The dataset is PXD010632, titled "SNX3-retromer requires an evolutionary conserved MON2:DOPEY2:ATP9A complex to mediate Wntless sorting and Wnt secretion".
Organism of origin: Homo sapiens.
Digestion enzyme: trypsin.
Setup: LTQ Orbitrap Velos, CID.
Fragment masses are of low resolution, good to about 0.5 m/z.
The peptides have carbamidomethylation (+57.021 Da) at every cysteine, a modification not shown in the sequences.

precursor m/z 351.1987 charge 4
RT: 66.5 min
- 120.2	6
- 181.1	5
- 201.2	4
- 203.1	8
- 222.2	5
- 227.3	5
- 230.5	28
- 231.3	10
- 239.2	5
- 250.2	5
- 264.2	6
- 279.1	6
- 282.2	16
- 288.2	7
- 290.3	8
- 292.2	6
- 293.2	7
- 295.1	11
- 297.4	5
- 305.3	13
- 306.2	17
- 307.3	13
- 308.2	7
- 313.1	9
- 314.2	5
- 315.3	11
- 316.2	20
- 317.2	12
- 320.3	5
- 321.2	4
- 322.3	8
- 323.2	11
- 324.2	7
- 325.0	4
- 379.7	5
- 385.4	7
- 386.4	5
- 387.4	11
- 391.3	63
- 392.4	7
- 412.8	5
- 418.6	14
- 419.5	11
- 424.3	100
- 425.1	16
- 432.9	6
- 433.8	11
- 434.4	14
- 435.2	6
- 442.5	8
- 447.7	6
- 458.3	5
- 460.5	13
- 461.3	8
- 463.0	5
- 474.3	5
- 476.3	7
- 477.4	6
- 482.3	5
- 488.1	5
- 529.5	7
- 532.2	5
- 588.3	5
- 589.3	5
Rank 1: MVNHFIAEFK[+4.0251]R[+6.0201], 99%
Modified residues: a SILAC label on K10 and a heavy SILAC label on R11
Elemental formula: C58[13C]6H94[2H]4N18O15S
Theoretical neutral mass: 1400.7632 Da
Precursor error: +1.8 ppm
Share of listed intensity explained: 35%
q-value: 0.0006
Protein: Heat shock cognate 71 kDa protein (HSPA8, P11142)
Species: Homo sapiens
Annotated peaks:
ion	m/z
y10+++	424.3
y9+++	391.3
b5-H2O++	306.2
y3	460.5
b5++	315.3
y6++	387.4
b2	231.3
imm(F)	120.2
b4	482.3